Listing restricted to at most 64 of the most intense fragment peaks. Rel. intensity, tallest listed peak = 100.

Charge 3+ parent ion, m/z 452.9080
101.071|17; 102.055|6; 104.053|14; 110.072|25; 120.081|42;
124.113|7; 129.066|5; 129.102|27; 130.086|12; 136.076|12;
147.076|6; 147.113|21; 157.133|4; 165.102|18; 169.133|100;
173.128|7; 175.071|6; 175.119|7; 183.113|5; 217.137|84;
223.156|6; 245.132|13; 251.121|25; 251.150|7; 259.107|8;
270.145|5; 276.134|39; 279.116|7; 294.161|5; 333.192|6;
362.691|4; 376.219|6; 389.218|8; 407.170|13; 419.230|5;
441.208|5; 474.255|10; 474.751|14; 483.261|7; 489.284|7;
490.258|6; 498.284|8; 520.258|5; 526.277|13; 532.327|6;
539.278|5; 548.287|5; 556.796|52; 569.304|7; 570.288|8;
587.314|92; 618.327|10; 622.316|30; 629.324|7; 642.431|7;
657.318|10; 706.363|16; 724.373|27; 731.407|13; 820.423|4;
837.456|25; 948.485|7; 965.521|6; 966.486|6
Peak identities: 147.113 [y1 +K], 376.219 [y3 +TQ], 490.258 [y4 +N], 587.314 [y5 +P], 294.161 [y5^2], 724.373 [y6 +H], 362.691 [y6^2], 837.456 [y7 +L], 419.230 [y7^2], 965.521 [y8 +Q], 483.261 [y8^2], 556.796 [y9^2 +F], 622.316 [y10^2 +M], 245.132 [b2 +IM], 520.258 [b4 +FQ], 129.102 [y1-H2O], 130.086 [y1-NH3], 569.304 [y5-H2O], 570.288 [y5-NH3], 706.363 [y6-H2O], 820.423 [y7-NH3], 948.485 [y8-NH3], 474.255 [y8-H2O^2], 474.751 [y8-NH3^2], 548.287 [y9-NH3^2], 217.137 [a2], 223.156 [LH-CO internal], 251.121 [MF-CO internal], 251.150 [LH internal], 276.134 [FQ internal], 279.116 [MF internal], 389.218 [FQL internal], 441.208 [PNTQ internal], 526.277 [FQLH internal], 101.071 [Imm-Q], 104.053 [Imm-M], 110.072 [Imm-H], 120.081 [Imm-F]
What it could be:
* IMFQLHPNTQK (99%)
PTMs: none | Theoretical neutral mass: 1355.7020 Da | Precursor error: +0.1 ppm | Cleavages seen: 9 of 10 | Protein match: GOLD domain-containing protein (NEZAVI_LOCUS4080, A0A9P0EE29) | Position in protein: 20-30 | Protein's organism: Nezara viridula | Termini: one end was not made by the enzyme

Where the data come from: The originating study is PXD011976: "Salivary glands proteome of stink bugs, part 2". Organism: Nezara viridula. Salivary gland proteomes of two phytophagous stink bugs, the invasive brown marmorated stink bug and the native southern green stink bug, were characterised by LC-MS/MS to compare salivary protein functions relevant to plant-insect interactions. This part of the dataset holds the southern green stink bug sample. Sample conditions: material: salivary glands; sex and stage: mature female; extract: soluble protein extract, trypsin digest. Proteins were proteolysed with trypsin. The instrument used was Q Exactive Plus.